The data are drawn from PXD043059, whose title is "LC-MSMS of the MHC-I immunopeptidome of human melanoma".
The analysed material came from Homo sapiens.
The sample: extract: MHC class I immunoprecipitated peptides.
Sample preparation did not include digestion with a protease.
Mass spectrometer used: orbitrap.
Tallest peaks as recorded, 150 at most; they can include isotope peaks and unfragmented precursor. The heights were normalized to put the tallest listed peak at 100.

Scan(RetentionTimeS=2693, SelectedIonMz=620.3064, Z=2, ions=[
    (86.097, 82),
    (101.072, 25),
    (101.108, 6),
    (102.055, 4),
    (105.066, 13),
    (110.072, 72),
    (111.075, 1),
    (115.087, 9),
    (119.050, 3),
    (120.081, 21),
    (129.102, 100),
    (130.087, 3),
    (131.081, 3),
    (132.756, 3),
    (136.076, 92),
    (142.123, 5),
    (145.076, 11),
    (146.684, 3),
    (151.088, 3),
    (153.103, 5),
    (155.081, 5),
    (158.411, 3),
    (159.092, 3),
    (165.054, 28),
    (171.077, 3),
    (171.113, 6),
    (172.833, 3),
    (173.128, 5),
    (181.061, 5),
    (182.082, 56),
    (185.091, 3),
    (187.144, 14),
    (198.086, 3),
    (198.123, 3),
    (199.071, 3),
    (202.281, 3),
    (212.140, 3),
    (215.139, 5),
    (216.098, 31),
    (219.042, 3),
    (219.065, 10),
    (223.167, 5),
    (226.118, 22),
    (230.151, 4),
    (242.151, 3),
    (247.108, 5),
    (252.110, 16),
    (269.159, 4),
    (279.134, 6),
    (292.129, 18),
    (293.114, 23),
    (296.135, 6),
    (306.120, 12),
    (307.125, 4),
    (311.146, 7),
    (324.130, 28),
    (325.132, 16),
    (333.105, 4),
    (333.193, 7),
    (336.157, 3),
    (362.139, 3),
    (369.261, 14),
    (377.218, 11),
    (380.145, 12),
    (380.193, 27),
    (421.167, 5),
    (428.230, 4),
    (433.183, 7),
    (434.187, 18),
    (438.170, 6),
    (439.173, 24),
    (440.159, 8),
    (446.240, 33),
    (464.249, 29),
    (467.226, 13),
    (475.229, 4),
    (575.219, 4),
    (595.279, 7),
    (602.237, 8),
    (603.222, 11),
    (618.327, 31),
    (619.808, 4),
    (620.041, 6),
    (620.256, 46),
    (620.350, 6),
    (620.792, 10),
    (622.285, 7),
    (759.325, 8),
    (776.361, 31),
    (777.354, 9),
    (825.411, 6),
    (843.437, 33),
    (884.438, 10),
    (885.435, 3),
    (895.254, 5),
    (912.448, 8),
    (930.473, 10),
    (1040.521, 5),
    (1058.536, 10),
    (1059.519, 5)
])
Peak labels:
182.082 → y(1)
622.285 → y(5)
776.361 → y(7)
230.151 → b(2)
377.218 → b(3)
464.249 → b(4)
618.327 → b(6)
843.437 → b(8)
930.473 → b(9)
1058.536 → b(10)
292.129 → y(2)-H2O
293.114 → y(2)-NH3
380.145 → y(3)-NH3
759.325 → y(7)-NH3
212.140 → b(2)-H2O
446.240 → b(4)-H2O
1040.521 → b(10)-H2O
101.108 → a(1)
336.157 → int(TFS)
380.193 → int(PGPQ)
467.226 → int(PGPQS)
101.072 → immonium Q
120.081 → immonium F
136.076 → immonium Y
Putative IDs:
1. KTFSPGPQSQY: confident
Molecular formula: C56H82N14O18
Error: +4.1 ppm
Share of listed intensity explained: 38%
Bonds covered: 7 of 10
From protein: Protein KIBRA (WWC1, Q8IX03)
Protein's organism: Homo sapiens
Measured neutral mass: 1238.598 Da